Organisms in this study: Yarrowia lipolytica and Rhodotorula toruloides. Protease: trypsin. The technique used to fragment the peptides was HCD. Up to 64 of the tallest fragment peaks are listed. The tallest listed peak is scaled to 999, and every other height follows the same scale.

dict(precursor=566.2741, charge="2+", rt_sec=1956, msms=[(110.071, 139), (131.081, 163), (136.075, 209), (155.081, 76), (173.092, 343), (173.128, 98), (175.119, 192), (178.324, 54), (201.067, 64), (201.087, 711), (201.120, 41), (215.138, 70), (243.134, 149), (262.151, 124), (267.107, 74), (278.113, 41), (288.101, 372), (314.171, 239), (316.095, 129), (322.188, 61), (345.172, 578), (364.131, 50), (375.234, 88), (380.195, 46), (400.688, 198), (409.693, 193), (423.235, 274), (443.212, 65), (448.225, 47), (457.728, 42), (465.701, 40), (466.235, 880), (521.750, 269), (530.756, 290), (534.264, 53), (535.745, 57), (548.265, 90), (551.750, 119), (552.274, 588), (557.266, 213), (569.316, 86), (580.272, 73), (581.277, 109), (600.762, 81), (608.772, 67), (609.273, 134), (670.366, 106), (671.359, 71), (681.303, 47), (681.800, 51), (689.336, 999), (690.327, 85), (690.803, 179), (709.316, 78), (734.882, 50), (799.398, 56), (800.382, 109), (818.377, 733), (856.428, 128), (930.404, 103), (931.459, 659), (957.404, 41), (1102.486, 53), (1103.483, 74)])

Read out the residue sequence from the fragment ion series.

A precursor at m/z 566.2741 with charge 2+ means a neutral mass of 1130.534 Da.

y series, read from the C-terminus, beginning at water plus a proton (19.018):
y1 175.119: +156.101 = R
y2 322.188: +147.069 = F
y3 423.235: +101.047 = T
y4 552.274: +129.039 = E
y5 689.336: +137.062 = H
y6 818.377: +129.041 = E
y7 931.459: +113.082 = L/I
The whole peptide (MH+) lies 200.08 above the last y ion, matching maybe A + E; order not shown

b series, read from the N-terminus, starting from a proton (1.007):
b2 201.087: +200.080 = maybe A + E; order not shown
b3 314.171: +113.084 = L/I
b4 443.212: +129.041 = E
b5 580.272: +137.060 = H
b6 709.316: +129.044 = E
Subtracting water and the last b ion from MH+: 404.21 = residues not identified by this step

Result: (200.080 Da)LEHETFR, incomplete where a mass is shown. Mass does not tell L from I, so L stands for either.

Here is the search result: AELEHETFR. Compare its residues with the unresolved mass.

200.080 = AE (calculated 200.080)
The peptide's calculated mass is 1130.536 Da.

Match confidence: 99%
What each peak is: y1+ = 175.119 | y2+ = 322.188 | y3+ = 423.235 | y4+ = 552.274 | y5+ = 689.336 | y5++ = 345.172 | y6+ = 818.377 | y6++ = 409.693 | y7+ = 931.459 | y7++ = 466.235 | y8++ = 530.756 | b2+ = 201.087 | b3+ = 314.171 | b4+ = 443.212 | b5+ = 580.272 | b6+ = 709.316 | y4-H2O+ = 534.264 | y6-H2O++ = 400.688 | y8-H2O++ = 521.750 | a2+ = 173.092 | precursor-H2O++ = 557.266 | internal EL-CO = 215.138 | internal EL = 243.134 | internal EH = 267.107 | internal LEH = 380.195 | imm H = 110.071